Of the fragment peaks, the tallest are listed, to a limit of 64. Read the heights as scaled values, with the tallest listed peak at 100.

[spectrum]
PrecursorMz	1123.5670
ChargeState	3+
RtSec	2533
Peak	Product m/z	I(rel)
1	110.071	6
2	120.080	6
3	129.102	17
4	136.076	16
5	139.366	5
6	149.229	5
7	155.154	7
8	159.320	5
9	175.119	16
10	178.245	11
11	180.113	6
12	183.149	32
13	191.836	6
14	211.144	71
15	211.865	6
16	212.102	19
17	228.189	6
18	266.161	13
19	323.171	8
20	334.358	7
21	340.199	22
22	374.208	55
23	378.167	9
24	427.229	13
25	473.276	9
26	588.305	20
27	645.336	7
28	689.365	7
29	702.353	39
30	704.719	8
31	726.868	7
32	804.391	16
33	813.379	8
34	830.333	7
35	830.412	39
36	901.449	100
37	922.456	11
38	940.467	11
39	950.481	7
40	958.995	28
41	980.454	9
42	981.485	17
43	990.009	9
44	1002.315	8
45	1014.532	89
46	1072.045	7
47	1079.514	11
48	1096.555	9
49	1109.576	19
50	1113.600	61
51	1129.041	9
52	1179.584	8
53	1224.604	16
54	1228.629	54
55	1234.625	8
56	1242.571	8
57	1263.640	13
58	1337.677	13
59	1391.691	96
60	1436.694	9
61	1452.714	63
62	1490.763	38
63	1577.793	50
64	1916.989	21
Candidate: [+26.0157]-LAYVDQQHKDIDPNKSVYDVIAQGNENIR, good, 85%; else anything else, speculative, 15%
Calculated monoisotopic mass: 3367.6797 Da | Mass error: -0.2 ppm | Share of listed intensity explained: 82% | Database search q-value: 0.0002 | Neutral mass: 3367.679 Da | Residues the ladder does not order: L1-A2, Q6-H8, P13-K15, N25-I28
Labelled peaks: 110.071: H immonium; 136.076: Y immonium; 175.119: y1; 183.149: a2; 211.144: b2; 212.102: int(PN); 266.161: int(HK); 323.171: y5(2+); 340.199: int(PNK); 374.208: b3; 378.167: int(YVD); 427.229: int(PNKS); 473.276: b4; 588.305: b5; 645.336: y5; 689.365: int(PNKSVY); 702.353: y6; 813.379: y7-NH3; 830.412: y7; 901.449: y8; 950.481: y17-NH3(2+); 958.995: y17(2+); 981.485: b8; 1014.532: y9; 1109.576: b9; 1113.600: y10; 1224.604: b10; 1228.629: y11; 1234.625: b21(2+); 1337.677: b11; 1391.691: y12; 1452.714: b12; 1490.763: y13; 1577.793: y14; 1916.989: y17

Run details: The material is from Prevotella intermedia ATCC 25611 = DSM 20706. Sample conditions: strain: ATCC 25611; medium: brain-heart infusion and tryptic soy broth with hemin, vitamin K and cysteine; time: 24 h growth. The protease here was trypsin. For these measurements the instrument was Orbitrap Fusion Lumos.